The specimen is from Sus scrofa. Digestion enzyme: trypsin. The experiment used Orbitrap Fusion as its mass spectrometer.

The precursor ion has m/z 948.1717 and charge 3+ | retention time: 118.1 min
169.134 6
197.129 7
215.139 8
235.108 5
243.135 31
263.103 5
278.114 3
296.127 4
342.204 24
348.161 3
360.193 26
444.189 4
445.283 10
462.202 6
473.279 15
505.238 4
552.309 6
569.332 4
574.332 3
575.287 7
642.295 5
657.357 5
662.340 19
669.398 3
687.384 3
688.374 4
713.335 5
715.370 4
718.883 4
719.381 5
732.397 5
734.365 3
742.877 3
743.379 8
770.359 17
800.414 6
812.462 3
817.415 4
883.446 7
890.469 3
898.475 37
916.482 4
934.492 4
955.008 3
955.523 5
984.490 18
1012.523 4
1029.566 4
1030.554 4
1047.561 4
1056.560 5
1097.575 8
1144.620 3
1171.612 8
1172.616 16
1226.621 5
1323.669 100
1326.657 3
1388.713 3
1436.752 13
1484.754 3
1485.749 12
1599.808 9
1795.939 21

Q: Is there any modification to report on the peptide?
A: No.

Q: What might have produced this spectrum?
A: LEVLNYTTIPVYLPEITIGAHQSDR
Certainty: almost certain

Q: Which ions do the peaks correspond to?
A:
int PV-CO	169.134
int PV	197.129
a2	215.139
b2	243.135
int NY	278.114
b3	342.204
int PVY	360.193
int IPVY	473.279
y4	505.238
b5-NH3	552.309
b5	569.332
y5	642.295
y12^2	662.340
y6	713.335
b6-NH3	715.370
y13^2	718.883
y13^2+i	719.381
b6	732.397
y7	770.359
y14^2	800.414
y8	883.446
y16^2	898.475
b8-H2O	916.482
b8	934.492
y17^2	955.008
y9	984.490
b9-H2O	1029.566
b9-NH3	1030.554
y10	1097.575
b10	1144.620
y11	1226.621
y12	1323.669
y13	1436.752
y14	1599.808
y16	1795.939

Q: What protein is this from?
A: NADH dehydrogenase [ubiquinone] 1 alpha subcomplex subunit 10, mitochondrial (NDUFA10, A0A8D2BUJ8), residues 304 to 328 (shared; other genes: 9).

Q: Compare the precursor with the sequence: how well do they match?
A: By calculation the m/z is 948.1710, which means an error of +0.7 ppm.

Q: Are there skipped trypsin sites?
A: None present.

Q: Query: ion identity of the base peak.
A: The peak at m/z 1323.669 belongs to y12, i.e. the last 12 residues (PEITIGAHQSDR), charge 1+.